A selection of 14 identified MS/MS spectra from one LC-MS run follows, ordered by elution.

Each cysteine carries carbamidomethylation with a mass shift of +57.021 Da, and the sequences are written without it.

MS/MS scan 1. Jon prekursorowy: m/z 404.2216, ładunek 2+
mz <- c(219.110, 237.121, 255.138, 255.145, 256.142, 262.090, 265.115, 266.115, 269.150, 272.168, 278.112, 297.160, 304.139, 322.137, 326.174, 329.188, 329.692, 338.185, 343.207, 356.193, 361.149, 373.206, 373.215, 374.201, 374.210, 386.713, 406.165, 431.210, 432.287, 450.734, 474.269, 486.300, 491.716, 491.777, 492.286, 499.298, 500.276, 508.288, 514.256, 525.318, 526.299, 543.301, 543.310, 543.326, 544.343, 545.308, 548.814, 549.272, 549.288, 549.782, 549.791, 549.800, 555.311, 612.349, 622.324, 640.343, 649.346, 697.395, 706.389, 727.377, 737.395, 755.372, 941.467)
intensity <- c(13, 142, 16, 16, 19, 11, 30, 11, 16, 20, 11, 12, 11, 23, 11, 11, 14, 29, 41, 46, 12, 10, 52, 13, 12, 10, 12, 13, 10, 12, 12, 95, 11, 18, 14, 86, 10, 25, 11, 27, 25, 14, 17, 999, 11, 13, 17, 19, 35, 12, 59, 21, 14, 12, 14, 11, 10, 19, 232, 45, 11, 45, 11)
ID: TYGITPR
ID confidence: 99%
Alternatives: n/a
Fragment matches: 237.121 [a2], 255.145 [y2-NH3], 265.115 [b2], 272.168 [y2], 322.137 [b3], 356.193 [y3-NH3], 373.215 [y3], 486.300 [y4], 525.318 [y5-H2O], 526.299 [y5-NH3], 543.326 [y5], 706.389 [y6]

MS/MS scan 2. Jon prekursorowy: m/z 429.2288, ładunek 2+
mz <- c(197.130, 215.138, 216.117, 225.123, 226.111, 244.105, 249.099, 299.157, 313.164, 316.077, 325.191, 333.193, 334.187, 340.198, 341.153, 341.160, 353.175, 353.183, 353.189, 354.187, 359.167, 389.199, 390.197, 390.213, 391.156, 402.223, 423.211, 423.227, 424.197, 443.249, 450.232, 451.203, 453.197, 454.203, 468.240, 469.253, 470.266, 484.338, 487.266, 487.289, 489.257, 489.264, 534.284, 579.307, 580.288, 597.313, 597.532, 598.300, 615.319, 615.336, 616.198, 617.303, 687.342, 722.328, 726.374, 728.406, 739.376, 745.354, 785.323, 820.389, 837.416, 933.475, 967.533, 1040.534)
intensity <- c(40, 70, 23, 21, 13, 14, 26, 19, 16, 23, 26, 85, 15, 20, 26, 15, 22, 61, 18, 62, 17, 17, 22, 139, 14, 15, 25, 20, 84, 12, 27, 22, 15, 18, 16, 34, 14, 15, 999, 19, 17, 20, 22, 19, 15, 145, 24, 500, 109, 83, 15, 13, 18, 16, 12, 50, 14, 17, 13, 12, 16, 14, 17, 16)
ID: ELQPGWK
ID confidence: 99%
Alternatives: n/a
Fragment matches: 215.138 [a2], 225.123 [b2-H2O], 333.193 [y2], 341.160 [internal-PGW], 353.183 [b3-H2O], 390.213 [y3], 450.232 [b4-H2O], 468.240 [b4], 469.253 [y4-H2O], 487.266 [y4], 598.300 [y5-NH3], 615.319 [y5], 728.406 [y6]

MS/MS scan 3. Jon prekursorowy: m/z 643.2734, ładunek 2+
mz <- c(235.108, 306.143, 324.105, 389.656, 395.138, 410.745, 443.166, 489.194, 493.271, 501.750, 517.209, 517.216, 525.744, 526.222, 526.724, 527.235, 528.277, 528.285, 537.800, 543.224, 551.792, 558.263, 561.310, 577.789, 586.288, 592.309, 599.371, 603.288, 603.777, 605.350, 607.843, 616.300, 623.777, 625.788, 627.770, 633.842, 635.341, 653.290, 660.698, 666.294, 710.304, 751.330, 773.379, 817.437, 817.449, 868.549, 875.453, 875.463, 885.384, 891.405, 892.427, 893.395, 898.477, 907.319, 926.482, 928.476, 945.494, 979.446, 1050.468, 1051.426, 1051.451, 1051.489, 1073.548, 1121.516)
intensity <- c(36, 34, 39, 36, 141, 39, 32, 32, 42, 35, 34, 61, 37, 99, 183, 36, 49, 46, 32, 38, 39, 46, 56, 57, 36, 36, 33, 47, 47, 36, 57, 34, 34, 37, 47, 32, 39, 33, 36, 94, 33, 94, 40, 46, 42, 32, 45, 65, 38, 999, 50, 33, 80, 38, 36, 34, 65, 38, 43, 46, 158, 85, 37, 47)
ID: AYCPQGMEMAK
ID confidence: 90%
Alternatives: n/a
Fragment matches: 235.108 [b2], 395.138 [b3], 517.216 [y9-H2O^2+], 526.222 [y9^2+], 543.224 [internal-PQGME], 666.294 [y6], 891.405 [y8], 1051.426 [y9]

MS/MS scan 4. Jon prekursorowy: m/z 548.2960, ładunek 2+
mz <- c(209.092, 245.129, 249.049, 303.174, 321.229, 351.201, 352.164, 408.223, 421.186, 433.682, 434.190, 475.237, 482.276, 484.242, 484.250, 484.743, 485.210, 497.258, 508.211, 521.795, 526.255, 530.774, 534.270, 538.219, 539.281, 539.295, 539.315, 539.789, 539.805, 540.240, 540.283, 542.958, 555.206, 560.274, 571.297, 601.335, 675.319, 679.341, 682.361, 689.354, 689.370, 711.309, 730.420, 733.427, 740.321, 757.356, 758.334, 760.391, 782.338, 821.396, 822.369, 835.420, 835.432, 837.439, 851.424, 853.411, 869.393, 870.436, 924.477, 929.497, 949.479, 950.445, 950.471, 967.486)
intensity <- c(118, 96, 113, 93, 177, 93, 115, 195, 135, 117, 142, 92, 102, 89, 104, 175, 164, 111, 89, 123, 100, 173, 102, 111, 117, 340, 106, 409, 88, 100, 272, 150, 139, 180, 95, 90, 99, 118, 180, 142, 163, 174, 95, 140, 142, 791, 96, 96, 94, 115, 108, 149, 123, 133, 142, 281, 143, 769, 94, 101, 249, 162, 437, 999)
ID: KPLGEYFNK
ID confidence: 99%
Alternatives: n/a
Fragment matches: 321.229 [b3-H2O], 408.223 [y3], 475.237 [b8^2+], 484.250 [y8^2+], 539.295 [precursor-H2O^2+], 539.789 [precursor-NH3^2+], 560.274 [internal-PLGEY], 571.297 [y4], 740.321 [y6-NH3], 757.356 [y6], 835.432 [b7], 853.411 [y7-NH3], 870.436 [y7], 949.479 [b8], 950.471 [y8-NH3], 967.486 [y8]

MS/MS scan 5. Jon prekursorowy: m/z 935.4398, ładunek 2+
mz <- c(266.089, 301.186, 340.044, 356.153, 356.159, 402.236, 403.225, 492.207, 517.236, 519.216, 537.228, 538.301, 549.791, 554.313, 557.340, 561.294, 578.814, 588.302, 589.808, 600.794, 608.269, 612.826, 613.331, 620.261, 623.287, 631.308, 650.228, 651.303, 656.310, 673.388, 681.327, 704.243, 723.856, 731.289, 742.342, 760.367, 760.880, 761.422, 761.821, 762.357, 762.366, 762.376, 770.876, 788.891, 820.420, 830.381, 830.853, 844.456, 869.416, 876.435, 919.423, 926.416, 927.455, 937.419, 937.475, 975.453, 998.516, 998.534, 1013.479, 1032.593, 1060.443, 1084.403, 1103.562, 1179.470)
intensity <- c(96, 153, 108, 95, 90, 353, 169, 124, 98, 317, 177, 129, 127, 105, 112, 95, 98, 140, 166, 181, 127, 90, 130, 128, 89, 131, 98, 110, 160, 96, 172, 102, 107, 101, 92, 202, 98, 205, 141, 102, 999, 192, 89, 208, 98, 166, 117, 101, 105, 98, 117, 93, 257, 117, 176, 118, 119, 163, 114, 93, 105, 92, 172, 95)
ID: NASTYTESDDLASITPGK
ID confidence: 90%
Alternatives: n/a
Fragment matches: 301.186 [y3], 356.159 [b4-H2O], 402.236 [y4], 519.216 [b5-H2O], 537.228 [b5], 620.261 [b6-H2O], 673.388 [y7], 869.416 [y17-H2O^2+], 998.516 [y10-H2O], 1084.403 [b10], 1103.562 [y11], 1179.470 [b11-H2O]

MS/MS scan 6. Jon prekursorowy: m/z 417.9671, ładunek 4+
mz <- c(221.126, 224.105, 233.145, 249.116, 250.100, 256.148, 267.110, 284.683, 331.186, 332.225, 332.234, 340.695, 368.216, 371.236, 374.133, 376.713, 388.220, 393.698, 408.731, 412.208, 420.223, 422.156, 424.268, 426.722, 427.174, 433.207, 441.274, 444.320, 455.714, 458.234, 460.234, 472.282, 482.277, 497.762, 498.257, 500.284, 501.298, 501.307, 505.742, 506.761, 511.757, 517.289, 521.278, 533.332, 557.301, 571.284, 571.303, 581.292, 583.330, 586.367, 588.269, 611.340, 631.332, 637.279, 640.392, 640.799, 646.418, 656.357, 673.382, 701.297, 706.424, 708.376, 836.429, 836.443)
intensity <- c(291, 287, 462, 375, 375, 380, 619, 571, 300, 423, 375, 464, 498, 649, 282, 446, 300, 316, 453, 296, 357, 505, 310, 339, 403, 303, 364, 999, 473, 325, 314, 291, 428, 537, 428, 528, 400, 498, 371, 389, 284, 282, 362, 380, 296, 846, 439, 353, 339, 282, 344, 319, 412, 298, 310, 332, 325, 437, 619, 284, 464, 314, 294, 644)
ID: AAGKIEHEWFEVPR
ID confidence: 90%
Alternatives: n/a
Fragment matches: 371.236 [y3], 441.274 [b5], 482.277 [y4-H2O], 500.284 [y4], 511.757 [b9^2+], 640.799 [b11-H2O^2+], 836.429 [b8]

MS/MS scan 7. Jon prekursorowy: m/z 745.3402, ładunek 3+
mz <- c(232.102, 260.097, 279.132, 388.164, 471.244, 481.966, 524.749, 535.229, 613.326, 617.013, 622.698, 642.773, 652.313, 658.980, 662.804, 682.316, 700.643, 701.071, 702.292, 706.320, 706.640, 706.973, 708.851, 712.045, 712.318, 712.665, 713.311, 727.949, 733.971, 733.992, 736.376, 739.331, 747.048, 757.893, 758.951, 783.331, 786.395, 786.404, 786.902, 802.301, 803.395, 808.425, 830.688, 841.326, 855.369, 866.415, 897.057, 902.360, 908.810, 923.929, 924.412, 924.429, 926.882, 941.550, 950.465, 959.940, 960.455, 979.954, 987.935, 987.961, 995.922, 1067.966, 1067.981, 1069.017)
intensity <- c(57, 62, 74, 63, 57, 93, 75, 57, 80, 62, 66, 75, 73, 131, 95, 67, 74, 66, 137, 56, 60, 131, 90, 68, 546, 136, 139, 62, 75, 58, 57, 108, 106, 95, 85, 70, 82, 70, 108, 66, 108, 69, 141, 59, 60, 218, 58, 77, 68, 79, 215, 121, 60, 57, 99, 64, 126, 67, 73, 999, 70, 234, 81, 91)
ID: VCGADCGVIHNTFAYHWAR
ID confidence: 99%
Alternatives: n/a
Fragment matches: 388.164 [b4], 535.229 [b10^2+], 642.773 [b12^2+], 712.318 [y18^3+], 739.331 [precursor-H2O^3+], 757.893 [y12^2+], 786.395 [y13^2+], 786.902 [y13^2+ M+1], 803.395 [y6], 866.415 [y14^2+], 923.929 [y15^2+], 924.429 [y15^2+ M+1], 950.465 [y7], 987.961 [y17^2+], 1067.966 [y18^2+]

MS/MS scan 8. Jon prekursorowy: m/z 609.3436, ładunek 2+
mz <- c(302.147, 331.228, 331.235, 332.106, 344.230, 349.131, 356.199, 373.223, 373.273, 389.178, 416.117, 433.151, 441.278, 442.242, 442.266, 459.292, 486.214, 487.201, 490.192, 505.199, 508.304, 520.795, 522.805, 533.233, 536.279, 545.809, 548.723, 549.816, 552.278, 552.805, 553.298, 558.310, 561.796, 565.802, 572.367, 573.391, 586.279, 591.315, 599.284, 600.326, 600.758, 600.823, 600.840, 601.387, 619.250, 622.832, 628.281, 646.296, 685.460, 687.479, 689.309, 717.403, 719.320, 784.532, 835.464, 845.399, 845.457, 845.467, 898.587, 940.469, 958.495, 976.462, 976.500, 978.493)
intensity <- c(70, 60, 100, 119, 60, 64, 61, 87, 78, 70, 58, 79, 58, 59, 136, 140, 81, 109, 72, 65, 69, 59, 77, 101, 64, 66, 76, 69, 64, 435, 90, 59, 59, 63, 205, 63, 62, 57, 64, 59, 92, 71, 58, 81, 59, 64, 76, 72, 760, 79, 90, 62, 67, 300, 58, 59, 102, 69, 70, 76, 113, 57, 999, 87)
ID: IKMEDLDIIK
ID confidence: 99%
Alternatives: n/a
Fragment matches: 356.199 [b3-NH3], 373.223 [b3], 373.273 [y3], 536.279 [b9^2+], 552.805 [y9^2+], 599.284 [b5-H2O], 600.326 [precursor-H2O^2+], 600.823 [precursor-NH3^2+], 601.387 [y5], 845.399 [b7], 845.457 [y7], 940.469 [b8-H2O], 958.495 [b8], 976.500 [y8]

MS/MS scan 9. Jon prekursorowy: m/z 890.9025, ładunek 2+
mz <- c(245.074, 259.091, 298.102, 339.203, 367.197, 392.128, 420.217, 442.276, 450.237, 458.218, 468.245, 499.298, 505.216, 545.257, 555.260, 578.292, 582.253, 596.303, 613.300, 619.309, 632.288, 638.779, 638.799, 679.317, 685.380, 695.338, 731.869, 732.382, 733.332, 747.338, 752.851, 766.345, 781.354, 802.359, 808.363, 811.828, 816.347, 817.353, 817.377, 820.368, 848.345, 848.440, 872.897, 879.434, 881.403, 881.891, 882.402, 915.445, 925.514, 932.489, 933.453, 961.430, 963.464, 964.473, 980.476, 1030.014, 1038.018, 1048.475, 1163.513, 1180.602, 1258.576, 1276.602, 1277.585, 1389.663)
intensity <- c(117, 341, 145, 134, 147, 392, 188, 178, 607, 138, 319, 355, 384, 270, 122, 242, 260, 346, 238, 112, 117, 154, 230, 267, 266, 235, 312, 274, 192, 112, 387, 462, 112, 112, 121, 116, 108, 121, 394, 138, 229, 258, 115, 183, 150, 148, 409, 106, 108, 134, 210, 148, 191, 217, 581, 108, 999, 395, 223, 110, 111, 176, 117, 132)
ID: AKEESSTSLDDLLDEE
ID confidence: 99%
Alternatives: n/a
Fragment matches: 245.074 [internal-DE], 259.091 [y2-H2O], 392.128 [y3], 458.218 [b4], 505.216 [y4], 545.257 [b5], 582.253 [b11^2+], 632.288 [b6], 638.799 [b12^2+], 695.338 [b13^2+], 733.332 [b7], 752.851 [b14^2+], 802.359 [b8-H2O], 808.363 [b15-H2O^2+], 817.377 [b15^2+], 820.368 [b8], 848.345 [y7], 881.891 [precursor-H2O^2+], 882.402 [precursor-NH3^2+], 915.445 [b9-H2O], 933.453 [b9], 961.430 [y8], 1048.475 [b10], 1163.513 [b11], 1258.576 [b12-H2O], 1276.602 [b12], 1389.663 [b13]

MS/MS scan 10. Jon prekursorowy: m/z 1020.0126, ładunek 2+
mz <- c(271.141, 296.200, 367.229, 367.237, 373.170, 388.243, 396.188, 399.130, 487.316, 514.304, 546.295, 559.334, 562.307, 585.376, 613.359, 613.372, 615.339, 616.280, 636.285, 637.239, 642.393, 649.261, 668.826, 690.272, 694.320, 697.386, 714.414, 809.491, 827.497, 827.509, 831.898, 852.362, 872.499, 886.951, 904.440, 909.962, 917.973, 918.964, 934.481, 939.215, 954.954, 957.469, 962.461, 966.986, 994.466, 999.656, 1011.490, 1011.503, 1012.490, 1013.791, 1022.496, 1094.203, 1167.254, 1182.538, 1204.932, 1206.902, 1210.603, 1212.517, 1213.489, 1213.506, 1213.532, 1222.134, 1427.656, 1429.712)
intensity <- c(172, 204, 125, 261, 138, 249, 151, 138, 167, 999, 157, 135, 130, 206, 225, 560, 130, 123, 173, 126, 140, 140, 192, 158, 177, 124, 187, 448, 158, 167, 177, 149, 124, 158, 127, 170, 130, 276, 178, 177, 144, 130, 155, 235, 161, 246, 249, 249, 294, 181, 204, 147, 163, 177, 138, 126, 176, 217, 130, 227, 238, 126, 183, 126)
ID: FGPLVVTIDSNENSLYDR
ID confidence: 90%
Alternatives: n/a
Fragment matches: 367.237 [internal-GPLV], 514.304 [b5], 585.376 [a6], 613.372 [b6], 714.414 [b7], 809.491 [b8-H2O], 827.497 [b8], 917.973 [y16^2+], 1011.490 [precursor-NH3^2+], 1212.517 [y10]

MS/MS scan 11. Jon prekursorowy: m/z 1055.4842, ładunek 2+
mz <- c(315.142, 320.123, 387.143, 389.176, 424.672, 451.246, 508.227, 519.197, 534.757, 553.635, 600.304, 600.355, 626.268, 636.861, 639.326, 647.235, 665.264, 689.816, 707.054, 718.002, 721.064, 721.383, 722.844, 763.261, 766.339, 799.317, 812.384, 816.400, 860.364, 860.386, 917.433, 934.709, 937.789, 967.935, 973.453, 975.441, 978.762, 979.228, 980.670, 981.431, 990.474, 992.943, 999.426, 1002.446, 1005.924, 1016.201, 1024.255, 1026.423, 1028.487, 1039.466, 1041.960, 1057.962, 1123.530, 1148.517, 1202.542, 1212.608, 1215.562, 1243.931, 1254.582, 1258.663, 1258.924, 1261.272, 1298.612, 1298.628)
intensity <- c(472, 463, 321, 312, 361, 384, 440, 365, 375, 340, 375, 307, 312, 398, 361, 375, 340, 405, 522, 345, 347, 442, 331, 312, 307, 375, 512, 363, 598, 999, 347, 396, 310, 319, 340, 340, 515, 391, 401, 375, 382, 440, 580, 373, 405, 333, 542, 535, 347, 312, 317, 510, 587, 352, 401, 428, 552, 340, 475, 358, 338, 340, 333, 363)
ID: FMEQEFPDLIPHMSTCK
ID confidence: 90%
Alternatives: n/a
Fragment matches: 519.197 [b4-NH3], 626.268 [y5], 665.264 [b5], 860.386 [y7], 973.453 [y8], 1298.628 [y11]

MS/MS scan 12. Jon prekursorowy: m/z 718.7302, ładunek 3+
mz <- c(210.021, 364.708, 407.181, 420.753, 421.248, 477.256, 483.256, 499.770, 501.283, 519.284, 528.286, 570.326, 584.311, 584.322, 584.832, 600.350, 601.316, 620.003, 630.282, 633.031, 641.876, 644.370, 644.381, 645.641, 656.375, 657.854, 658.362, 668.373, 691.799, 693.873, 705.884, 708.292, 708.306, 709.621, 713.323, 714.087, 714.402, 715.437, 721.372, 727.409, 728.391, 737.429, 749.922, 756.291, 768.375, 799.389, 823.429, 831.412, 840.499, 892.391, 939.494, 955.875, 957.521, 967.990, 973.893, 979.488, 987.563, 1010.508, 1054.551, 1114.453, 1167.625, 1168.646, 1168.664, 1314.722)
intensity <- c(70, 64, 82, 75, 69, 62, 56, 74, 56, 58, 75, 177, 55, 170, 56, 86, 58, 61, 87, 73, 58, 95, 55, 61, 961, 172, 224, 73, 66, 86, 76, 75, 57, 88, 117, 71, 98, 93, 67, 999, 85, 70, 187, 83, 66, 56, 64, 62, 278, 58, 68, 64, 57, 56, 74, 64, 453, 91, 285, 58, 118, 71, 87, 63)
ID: LRPVDSLTDGIFIAGVAQGPK
ID confidence: 90%
Alternatives: n/a
Fragment matches: 420.753 [y9^2+], 483.256 [y5-NH3], 584.322 [b11^2+], 656.375 [y7], 657.854 [b12^2+], 658.362 [b12^2+ M+1], 668.373 [b6], 705.884 [b13-NH3^2+], 714.402 [b13^2+], 727.409 [y8], 749.922 [b14^2+], 840.499 [y9], 987.563 [y10], 1054.551 [b10], 1167.625 [b11], 1314.722 [b12]

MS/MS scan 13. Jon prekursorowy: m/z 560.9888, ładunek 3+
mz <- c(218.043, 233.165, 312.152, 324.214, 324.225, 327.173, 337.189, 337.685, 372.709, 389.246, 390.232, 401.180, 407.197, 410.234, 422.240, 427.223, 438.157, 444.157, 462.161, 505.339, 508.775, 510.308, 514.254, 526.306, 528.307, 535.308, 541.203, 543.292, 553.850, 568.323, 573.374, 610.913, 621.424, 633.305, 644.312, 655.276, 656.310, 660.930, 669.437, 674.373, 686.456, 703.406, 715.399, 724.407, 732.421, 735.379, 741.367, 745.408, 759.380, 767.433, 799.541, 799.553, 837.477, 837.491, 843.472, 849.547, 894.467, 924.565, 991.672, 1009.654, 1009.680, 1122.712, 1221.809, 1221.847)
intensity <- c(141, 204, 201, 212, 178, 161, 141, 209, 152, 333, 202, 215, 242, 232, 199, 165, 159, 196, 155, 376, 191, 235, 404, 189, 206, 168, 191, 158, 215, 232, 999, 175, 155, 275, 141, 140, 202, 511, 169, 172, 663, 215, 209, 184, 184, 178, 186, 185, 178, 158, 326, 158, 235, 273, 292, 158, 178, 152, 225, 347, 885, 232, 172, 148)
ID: NMDTPIPIILLANKK
ID confidence: 90%
Alternatives: n/a
Fragment matches: 324.225 [internal-IPI], 389.246 [y3], 444.157 [b4-H2O], 462.161 [b4], 505.339 [y9^2+], 541.203 [b5-H2O], 573.374 [y5], 655.276 [b6-NH3], 660.930 [y12^2+], 669.437 [y6-NH3], 686.456 [y6], 799.541 [y7], 1009.680 [y9]

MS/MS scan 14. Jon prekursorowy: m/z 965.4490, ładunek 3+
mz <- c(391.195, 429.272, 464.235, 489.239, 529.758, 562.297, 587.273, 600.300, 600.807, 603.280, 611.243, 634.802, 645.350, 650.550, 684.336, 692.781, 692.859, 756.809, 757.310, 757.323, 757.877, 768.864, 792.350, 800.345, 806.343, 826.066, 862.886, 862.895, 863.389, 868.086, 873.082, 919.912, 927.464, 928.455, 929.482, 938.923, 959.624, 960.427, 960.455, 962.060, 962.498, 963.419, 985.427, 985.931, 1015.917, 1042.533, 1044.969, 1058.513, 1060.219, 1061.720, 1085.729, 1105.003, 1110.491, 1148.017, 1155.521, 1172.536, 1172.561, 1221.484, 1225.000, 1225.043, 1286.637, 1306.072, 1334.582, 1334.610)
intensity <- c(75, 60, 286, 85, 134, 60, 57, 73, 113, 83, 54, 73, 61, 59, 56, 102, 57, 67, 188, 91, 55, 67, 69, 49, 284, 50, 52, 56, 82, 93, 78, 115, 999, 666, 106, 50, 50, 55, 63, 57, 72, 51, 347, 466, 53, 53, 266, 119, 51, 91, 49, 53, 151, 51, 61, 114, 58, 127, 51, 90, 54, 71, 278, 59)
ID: ILGYDLMAYDFGGQSEYREQYFTK
ID confidence: 90%
Alternatives: n/a
Fragment matches: 562.297 [b5], 1044.969 [y17^2+], 1105.003 [b19^2+], 1110.491 [y18^2+], 1155.521 [b10], 1306.072 [y21^2+], 1334.582 [y22^2+]

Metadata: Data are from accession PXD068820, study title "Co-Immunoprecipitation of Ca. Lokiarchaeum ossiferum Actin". Derived from Candidatus Lokiarchaeum ossiferum. The sample: material: formaldehyde-crosslinked cell lysate; treatment: IgG beads (control); extract: immunoprecipitation, on-bead digest. The proteins were cleaved with trypsin. Acquisition instrument: timsTOF HT.